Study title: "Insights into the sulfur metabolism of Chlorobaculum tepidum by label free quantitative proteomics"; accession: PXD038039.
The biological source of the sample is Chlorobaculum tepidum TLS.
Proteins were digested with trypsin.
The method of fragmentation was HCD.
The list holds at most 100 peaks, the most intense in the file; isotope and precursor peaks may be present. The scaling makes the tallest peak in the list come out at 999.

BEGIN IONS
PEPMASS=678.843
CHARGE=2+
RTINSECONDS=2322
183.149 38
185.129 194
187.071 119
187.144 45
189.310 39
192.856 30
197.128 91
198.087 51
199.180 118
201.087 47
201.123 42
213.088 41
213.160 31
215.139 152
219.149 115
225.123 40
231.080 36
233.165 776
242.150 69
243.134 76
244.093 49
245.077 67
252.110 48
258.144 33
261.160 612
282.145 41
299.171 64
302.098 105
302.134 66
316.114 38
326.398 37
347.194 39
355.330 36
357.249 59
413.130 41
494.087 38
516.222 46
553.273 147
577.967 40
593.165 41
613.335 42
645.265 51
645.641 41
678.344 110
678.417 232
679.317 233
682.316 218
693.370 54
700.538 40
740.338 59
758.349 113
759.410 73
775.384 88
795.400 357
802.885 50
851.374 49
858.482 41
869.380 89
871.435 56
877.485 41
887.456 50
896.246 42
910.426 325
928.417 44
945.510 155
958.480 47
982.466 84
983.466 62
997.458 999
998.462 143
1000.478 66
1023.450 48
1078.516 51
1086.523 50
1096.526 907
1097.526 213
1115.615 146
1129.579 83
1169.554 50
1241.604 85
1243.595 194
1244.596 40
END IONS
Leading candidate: IFVSDIEQSYR
Conf.: very high, 99%
Close rivals: none close
Modifications: none; Formula: C61H93N15O20; Monoisotopic mass: 1355.6721 Da; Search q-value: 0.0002; Protein match: P-II family protein (CT0499, Q8KF33); Location: 92-102
Identified fragments:
ion	m/z
y4	553.273
y5	682.316
y6	795.400
y7	910.426
y8	997.458
y9	1096.526
y10	1243.595
b2	261.160
y9-H2O	1078.516
a2	233.165
IE-CO internal	215.139
IE-H2O internal	225.123
IE internal	243.134
VSD internal	302.134
y8 13C	998.462
y9 13C	1097.526
y10 13C	1244.596
Apparently also in the isolation window: LQGLSVGSNVLNR [z=2] - b2 242.150, b3 299.171, y7 759.410, y8 858.482, y9 945.510, y11 1115.615